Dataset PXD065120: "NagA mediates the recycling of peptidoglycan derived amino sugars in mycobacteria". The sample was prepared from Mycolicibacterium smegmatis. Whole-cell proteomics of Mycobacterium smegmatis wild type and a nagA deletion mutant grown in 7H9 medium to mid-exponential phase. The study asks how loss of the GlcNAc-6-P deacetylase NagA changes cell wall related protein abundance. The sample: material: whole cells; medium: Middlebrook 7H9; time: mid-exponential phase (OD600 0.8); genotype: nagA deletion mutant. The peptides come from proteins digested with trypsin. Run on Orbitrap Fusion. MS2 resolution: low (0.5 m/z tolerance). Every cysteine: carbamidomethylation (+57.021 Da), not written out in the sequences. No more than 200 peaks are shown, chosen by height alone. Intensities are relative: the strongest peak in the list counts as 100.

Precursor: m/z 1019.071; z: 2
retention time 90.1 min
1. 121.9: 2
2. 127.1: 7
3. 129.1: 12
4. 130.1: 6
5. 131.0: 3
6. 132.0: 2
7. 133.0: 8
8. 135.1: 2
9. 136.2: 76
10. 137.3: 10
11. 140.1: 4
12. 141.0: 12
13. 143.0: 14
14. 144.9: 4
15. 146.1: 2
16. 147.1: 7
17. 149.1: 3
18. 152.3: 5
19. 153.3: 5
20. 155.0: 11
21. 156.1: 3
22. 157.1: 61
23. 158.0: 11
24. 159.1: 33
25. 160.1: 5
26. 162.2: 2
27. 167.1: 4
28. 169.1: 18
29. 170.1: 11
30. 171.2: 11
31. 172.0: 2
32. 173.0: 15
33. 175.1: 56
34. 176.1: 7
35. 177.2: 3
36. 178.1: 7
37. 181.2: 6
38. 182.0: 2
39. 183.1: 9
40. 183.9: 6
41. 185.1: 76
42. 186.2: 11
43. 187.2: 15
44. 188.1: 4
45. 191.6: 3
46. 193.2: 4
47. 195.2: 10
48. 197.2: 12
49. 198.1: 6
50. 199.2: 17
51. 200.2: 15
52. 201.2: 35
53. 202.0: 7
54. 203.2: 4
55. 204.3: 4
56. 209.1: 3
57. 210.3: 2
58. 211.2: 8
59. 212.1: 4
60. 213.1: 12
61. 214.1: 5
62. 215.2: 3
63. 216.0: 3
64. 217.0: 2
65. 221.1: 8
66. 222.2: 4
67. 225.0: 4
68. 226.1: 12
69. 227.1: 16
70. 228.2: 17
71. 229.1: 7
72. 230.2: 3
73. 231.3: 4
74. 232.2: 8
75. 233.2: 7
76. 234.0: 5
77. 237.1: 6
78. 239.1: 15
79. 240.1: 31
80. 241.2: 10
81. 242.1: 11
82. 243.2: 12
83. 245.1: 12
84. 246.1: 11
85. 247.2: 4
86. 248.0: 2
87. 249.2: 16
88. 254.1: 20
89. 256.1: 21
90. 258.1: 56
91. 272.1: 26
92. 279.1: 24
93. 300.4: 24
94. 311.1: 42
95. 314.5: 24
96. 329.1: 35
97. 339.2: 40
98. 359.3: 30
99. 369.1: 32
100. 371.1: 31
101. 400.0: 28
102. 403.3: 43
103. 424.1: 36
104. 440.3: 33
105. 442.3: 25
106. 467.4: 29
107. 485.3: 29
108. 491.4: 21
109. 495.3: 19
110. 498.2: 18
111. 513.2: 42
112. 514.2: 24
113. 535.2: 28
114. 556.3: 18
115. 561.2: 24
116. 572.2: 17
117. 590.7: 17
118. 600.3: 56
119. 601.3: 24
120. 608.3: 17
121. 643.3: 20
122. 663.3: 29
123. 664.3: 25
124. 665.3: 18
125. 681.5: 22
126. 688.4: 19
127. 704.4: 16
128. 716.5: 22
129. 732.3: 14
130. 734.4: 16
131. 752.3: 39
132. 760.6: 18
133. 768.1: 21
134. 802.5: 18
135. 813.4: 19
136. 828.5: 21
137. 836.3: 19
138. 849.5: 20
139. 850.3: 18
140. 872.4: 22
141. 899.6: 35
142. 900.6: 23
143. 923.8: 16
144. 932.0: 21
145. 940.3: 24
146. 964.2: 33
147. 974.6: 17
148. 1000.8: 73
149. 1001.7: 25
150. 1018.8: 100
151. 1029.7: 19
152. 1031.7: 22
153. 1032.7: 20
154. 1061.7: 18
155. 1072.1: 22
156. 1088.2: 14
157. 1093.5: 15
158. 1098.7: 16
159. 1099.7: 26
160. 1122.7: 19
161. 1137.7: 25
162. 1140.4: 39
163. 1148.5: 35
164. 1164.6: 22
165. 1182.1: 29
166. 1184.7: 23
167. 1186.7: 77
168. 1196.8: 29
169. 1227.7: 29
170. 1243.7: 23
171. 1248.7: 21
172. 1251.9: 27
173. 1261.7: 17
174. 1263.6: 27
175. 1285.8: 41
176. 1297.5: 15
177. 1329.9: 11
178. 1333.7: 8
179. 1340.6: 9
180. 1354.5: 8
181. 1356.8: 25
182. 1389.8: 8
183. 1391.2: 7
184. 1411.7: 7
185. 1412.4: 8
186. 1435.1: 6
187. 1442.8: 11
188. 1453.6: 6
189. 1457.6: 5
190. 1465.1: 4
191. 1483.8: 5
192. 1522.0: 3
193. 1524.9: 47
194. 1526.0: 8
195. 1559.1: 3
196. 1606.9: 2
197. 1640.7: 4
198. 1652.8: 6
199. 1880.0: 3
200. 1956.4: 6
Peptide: ALAEGAPAAVSVTALDGVVVAR
Confidence: 99%
PTMs: none
Elemental formula: C89H153N25O29
Theoretical neutral mass: 2036.1266 Da
Bonds covered: 14 of 21
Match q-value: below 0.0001
Organism: Mycolicibacterium smegmatis
Precursor neutral mass: 2036.127 Da
Order taken from the database: A1-L2, P7-A8, L15-D16, G17-A21
Annotated peaks: y12 (1186.7), b2 (185.1), y10 (1000.8), a2 (157.1), y1 (175.1), y6 (600.3), y16 (1524.9), b6 (513.2), y13 (1285.8), b9 (752.3), y9 (899.6), a6 (485.3), b8-H2O (663.3), y11 (1099.7), b5 (442.3), y14 (1356.8), y10 isotope (1001.7), y6 isotope (601.3), y9 isotope (900.6), b8 (681.5), b3 (256.1), y8 (828.5), b6-H2O (495.3), a3 or y2-H2O (228.2), b9-H2O (734.4), y16 isotope (1526.0), y18 (1652.8), b2-H2O (167.1)